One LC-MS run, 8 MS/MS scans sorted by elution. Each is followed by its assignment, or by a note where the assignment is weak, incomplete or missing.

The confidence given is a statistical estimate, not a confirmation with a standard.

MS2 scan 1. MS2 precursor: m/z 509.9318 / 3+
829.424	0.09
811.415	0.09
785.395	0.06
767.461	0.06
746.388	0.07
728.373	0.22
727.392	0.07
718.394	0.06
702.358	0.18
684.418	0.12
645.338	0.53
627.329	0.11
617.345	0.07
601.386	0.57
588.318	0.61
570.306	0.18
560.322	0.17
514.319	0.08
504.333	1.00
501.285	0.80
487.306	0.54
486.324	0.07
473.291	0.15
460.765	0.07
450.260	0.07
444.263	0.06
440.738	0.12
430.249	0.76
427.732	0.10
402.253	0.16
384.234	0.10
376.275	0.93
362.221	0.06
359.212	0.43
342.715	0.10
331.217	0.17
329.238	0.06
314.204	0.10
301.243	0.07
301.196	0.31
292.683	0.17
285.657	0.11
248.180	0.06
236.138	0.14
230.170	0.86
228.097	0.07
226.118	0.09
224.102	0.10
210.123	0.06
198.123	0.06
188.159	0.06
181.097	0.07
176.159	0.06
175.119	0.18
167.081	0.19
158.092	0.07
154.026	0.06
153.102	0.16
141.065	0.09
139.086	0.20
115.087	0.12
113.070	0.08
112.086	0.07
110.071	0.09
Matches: {"[+229.1629]-EAASGTT[+79.9663]PQK[+229.1629]": 0.99}
Mass error: -0.8 ppm
What each peak is: 198.12: PQ-CO internal; 226.12: PQ internal; 230.17: tag ion; 292.68: y(3)-NH3^2; 301.20: y(3)^2; 331.22: a(1); 342.72: y(4)-H3PO4^2; 359.21: b(1); 376.28: y(1); 402.25: a(2); 430.25: b(2); 473.29: a(3); 486.32: y(2)-H2O; 487.31: y(2)-NH3; 501.29: b(3); 504.33: y(2); 560.32: a(4); 570.31: b(4)-H2O; 588.32: b(4); 601.39: y(3); 617.35: a(5); 627.33: b(5)-H2O; 645.34: b(5); 684.42: y(4)-H3PO4; 718.39: a(6); 728.37: b(6)-H2O; 746.39: b(6); 829.42: b(7)-H3PO4

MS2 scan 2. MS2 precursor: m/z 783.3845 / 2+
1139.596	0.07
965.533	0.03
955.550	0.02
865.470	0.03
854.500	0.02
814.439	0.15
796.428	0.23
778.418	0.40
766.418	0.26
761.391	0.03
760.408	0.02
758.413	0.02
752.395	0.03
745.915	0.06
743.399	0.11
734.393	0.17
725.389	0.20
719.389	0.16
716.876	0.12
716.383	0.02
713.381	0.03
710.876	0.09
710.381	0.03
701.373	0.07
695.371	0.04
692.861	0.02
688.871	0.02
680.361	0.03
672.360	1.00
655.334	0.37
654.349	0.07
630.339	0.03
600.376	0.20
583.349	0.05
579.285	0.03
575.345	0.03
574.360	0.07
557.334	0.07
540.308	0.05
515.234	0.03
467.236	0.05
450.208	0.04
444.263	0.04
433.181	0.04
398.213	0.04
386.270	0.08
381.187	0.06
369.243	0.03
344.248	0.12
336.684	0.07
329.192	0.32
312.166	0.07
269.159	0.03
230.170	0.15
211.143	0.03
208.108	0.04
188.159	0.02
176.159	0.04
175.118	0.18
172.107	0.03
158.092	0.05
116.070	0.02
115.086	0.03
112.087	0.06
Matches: {"[+229.1629]-RGNDPLTSS[+79.9663]PGR": 0.85, "[+229.1629]-RGNDPLT[+79.9663]SSPGR": 0.05, "[+229.1629]-RGNDPLTS[+79.9663]SPGR": 0.05}
Mass error: -1.1 ppm
What each peak is under the best match: 112.09: R-NH3 immonium; 158.09: y(1)-NH3; 175.12: y(1); 211.14: PL internal; 230.17: tag ion; 312.17: y(3)-NH3; 329.19: y(3); 386.27: b(1); 398.21: y(4)-H3PO4; 540.31: b(3)-NH3; 557.33: b(3); 654.35: b(4)-H2O; 655.33: b(4)-NH3; 672.36: b(4); 734.39: p-H3PO4^2; 796.43: y(8)-H3PO4; 865.47: b(6)-NH3; 965.53: b(7)-H2O; 1139.60: b(9)-H3PO4

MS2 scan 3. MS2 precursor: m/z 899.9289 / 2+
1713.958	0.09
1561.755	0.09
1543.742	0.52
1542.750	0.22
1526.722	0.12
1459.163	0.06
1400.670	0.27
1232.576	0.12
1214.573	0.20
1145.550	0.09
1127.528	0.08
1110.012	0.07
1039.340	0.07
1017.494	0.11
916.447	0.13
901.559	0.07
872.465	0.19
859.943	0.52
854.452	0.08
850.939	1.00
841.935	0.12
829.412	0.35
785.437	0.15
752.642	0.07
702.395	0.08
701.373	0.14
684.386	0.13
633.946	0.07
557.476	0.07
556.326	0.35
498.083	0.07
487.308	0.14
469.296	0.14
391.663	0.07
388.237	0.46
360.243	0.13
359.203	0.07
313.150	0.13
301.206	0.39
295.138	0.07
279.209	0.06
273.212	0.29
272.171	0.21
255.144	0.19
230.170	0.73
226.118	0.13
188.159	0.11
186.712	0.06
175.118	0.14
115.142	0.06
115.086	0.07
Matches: {"[+229.1629]-ASVS[+79.9663]QTSPQSASSPR": 0.95}
Mass error: -1.6 ppm
What each peak is: 175.12: y(1); 226.12: PQ internal; 230.17: tag ion; 255.14: y(2)-NH3; 272.17: y(2); 273.21: a(1); 295.14: SPQ-H2O internal; 301.21: b(1); 313.15: SPQ internal; 359.20: y(3); 360.24: a(2); 388.24: b(2); 469.30: b(3)-H2O; 487.31: b(3); 556.33: b(4)-H3PO4; 684.39: b(5)-H3PO4; 785.44: b(6)-H3PO4; 829.41: y(8); 850.94: p-H3PO4^2; 872.47: b(7)-H3PO4; 916.45: y(9); 1017.49: y(10); 1145.55: y(11); 1214.57: y(12)-H3PO4; 1400.67: y(14)-H3PO4

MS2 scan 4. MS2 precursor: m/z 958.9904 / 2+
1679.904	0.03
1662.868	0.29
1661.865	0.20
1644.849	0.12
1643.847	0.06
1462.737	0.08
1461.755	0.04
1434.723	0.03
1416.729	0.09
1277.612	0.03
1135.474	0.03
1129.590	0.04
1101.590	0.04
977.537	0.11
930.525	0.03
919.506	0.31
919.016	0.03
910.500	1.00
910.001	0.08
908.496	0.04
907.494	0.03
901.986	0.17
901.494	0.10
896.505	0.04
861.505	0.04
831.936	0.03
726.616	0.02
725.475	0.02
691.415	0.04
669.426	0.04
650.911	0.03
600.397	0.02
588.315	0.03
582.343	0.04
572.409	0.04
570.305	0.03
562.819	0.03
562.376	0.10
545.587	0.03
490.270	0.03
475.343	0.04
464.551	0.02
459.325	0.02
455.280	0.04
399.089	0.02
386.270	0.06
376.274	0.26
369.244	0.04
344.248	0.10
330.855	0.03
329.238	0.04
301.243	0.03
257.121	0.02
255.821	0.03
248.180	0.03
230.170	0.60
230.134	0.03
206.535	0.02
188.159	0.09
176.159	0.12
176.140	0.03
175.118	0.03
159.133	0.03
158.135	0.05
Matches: {"[+229.1629]-RTLS[+79.9663]NESEESVK[+229.1629]": 0.55, "[+229.1629]-RTLSNES[+79.9663]EESVK[+229.1629]": 0.30, "none of these": 0.15}
What each peak is under the best match: 230.17: tag ion; 376.27: y(1); 386.27: b(1); 459.33: a(2); 475.34: y(2); 562.38: y(3); 572.41: a(3); 600.40: b(3); 669.43: b(4)-H3PO4; 691.42: y(4); 907.49: y(6); 910.00: p-H3PO4^2

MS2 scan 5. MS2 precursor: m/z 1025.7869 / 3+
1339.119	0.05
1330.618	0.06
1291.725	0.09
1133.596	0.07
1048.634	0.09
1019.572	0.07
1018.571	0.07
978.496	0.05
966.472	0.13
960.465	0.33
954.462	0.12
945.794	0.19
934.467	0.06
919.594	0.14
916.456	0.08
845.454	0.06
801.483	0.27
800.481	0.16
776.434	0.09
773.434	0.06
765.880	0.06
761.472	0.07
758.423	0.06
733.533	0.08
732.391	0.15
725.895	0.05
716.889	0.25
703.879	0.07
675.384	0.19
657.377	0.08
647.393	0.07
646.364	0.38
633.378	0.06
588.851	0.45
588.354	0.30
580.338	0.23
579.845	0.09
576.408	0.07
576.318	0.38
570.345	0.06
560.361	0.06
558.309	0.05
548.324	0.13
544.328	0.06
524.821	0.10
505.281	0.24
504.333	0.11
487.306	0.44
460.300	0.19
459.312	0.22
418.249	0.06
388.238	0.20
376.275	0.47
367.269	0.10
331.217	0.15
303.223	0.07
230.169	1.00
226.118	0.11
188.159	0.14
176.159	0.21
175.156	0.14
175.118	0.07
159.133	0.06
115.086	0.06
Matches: {"[+229.1629]-TGVTSTS[+79.9663]DS[+79.9663]EEEGDDQEGEK[+229.1629]K[+229.1629]": 0.95}
Mass error: -2.4 ppm
What each peak is: 230.17: tag ion; 303.22: a(1); 331.22: b(1); 367.27: y(2)^2; 376.28: y(1); 388.24: b(2); 459.31: a(3); 460.30: y(4)^2; 487.31: b(3); 524.82: y(5)^2; 544.33: GEK[+229.1629] internal; 560.36: a(4); 570.35: b(4)-H2O; 579.85: y(6)-H2O^2; 580.34: y(6)-NH3^2; 588.35: b(4); 588.85: y(6)^2; 646.36: y(7)^2; 647.39: a(5); 657.38: b(5)-H2O; 675.38: b(5); 703.88: y(8)^2; 732.39: y(9)^2; 733.53: y(2); 758.42: b(6)-H2O; 776.43: b(6); 845.45: b(7)-H3PO4; 919.59: y(4); 1048.63: y(5); 1291.73: y(7)

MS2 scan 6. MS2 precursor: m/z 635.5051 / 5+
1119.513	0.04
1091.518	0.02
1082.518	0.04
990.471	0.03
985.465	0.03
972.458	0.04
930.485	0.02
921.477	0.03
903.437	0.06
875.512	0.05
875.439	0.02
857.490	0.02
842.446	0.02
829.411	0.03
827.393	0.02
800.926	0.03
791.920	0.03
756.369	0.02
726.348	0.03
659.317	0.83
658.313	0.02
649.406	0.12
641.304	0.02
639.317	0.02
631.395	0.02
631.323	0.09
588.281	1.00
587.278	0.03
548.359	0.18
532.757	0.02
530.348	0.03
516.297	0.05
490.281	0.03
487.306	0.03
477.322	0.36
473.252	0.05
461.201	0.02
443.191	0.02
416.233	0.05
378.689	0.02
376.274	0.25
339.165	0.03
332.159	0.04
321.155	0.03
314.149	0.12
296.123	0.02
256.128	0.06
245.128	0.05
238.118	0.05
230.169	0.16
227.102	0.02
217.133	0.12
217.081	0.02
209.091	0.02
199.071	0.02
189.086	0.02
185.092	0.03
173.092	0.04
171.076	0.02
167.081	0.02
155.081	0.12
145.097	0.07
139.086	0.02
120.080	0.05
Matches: {"[+229.1629]-GEGDAPFSEPGTTSTQRPSS[+79.9663]PETATK[+229.1629]": 0.65, "[+229.1629]-GEGDAPFSEPGTTSTQRPS[+79.9663]SPETATK[+229.1629]": 0.15, "[+229.1629]-GEGDAPFSEPGTTS[+79.9663]TQRPSSPETATK[+229.1629]": 0.10, "[+229.1629]-GEGDAPFSEPGTTST[+79.9663]QRPSSPETATK[+229.1629]": 0.10}
What each peak is under the best match: 120.08: F immonium; 145.10: TA-CO internal; 155.08: PG internal; 167.08: PS-H2O internal; 171.08: TS-H2O internal; 173.09: TA internal; 185.09: PS internal; 189.09: TS internal; 199.07: SE-H2O internal; 209.09: EP-H2O internal; 217.08: SE internal; 217.13: PF-CO internal; 227.10: EP internal; 230.17: tag ion; 238.12: PGT-H2O internal; 245.13: PF internal; 256.13: PGT internal; 314.15: PFS-H2O internal; 332.16: PFS internal; 376.27: y(1); 416.23: b(2); 461.20: PFSE internal; 473.25: b(3); 477.32: y(2); 530.35: y(3)-H2O; 548.36: y(3); 588.28: b(4); 631.32: a(5); 631.40: y(4)-H2O; 641.30: b(5)-H2O; 649.41: y(4); 659.32: b(5); 756.37: b(6); 800.93: y(13)-H3PO4^2; 857.49: y(6)-H2O; 875.44: a(7); 903.44: b(7); 930.49: y(16)-H3PO4^2; 972.46: b(8)-H2O; 990.47: b(8); 1091.52: a(9); 1119.51: b(9)

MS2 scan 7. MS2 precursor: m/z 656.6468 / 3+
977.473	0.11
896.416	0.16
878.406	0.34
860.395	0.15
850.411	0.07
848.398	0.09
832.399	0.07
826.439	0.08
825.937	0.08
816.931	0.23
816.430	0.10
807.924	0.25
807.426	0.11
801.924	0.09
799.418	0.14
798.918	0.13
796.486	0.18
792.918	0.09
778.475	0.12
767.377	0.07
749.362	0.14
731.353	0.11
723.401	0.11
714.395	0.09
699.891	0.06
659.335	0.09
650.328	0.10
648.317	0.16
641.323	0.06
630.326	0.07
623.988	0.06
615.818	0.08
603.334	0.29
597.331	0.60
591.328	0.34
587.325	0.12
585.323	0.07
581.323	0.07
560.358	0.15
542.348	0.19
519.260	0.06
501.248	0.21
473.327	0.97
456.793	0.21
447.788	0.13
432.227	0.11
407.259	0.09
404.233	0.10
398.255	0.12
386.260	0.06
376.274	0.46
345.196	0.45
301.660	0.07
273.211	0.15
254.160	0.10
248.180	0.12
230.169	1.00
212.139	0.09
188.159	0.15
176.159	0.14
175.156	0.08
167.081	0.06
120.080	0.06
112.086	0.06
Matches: {"[+229.1629]-DSSFT[+79.9663]EVPRS[+79.9663]PK[+229.1629]": 0.85, "[+229.1629]-DSS[+79.9663]FTEVPRS[+79.9663]PK[+229.1629]": 0.10}
Mass error: -1.1 ppm
What each peak is under the best match: 112.09: R-NH3 immonium; 120.08: F immonium; 230.17: tag ion; 345.20: b(1); 376.27: y(1); 398.26: y(5)-H3PO4^2; 404.23: a(2); 432.23: b(2); 447.79: y(6)-H3PO4^2; 473.33: y(2); 501.25: b(3)-H2O; 519.26: b(3); 542.35: y(3)-H3PO4; 615.82: b(9)-H3PO4^2; 623.99: p-H3PO4^3; 648.32: b(4)-H2O; 749.36: b(5)-H3PO4; 878.41: b(6)-H3PO4; 977.47: b(7)-H3PO4

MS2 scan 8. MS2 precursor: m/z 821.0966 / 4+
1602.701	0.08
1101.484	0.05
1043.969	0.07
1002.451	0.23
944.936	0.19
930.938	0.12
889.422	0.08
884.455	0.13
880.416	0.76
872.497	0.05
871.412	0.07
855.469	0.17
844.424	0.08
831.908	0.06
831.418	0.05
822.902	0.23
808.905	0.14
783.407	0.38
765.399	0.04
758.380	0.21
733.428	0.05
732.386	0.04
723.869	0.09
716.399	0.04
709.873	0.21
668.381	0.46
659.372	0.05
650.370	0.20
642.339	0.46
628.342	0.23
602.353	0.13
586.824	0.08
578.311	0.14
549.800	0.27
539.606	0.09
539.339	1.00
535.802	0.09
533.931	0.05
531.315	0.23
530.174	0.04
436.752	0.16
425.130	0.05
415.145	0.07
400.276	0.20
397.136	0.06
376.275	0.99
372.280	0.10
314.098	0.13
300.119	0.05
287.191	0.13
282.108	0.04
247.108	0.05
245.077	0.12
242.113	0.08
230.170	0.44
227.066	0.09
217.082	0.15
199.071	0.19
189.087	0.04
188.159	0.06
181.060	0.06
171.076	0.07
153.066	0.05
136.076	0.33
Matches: {"[+229.1629]-GLMAGGRPEGQYS[+79.9663]EDEDT[+79.9663]DTDEYK[+229.1629]": 0.98}
Mass error: +0.3 ppm
What each peak is: 136.08: Y immonium; 189.09: DT-CO internal; 199.07: DT-H2O internal; 217.08: DT internal; 227.07: ED-H2O internal; 230.17: tag ion; 245.08: ED internal; 287.19: b(1); 372.28: a(2); 376.28: y(1); 400.28: b(2); 436.75: b(7)^2; 531.32: b(3); 539.34: y(2); 549.80: b(9)^2; 578.31: b(10)^2; 602.35: b(4); 642.34: b(11)^2; 650.37: y(3)-H2O; 659.37: b(5); 668.38: y(3); 716.40: b(6); 723.87: b(12)^2; 758.38: b(13)-H3PO4^2; 765.40: y(4)-H2O; 783.41: y(4); 822.90: b(14)-H3PO4^2; 855.47: b(7)-NH3; 872.50: b(7); 880.42: b(15)-H3PO4^2; 884.46: y(5); 944.94: b(16)-H3PO4^2; 1002.45: b(17)-H3PO4^2

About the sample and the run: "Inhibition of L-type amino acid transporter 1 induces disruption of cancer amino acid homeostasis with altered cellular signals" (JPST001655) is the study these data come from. Sample organism: Homo sapiens. The sample: material: biliary tract cancer cells; strain: KKU-055; time: 30 min; extract: Fe(III)-IMAC phosphopeptide enrichment. Peptides were generated by digestion with trypsin. Run on Q Exactive.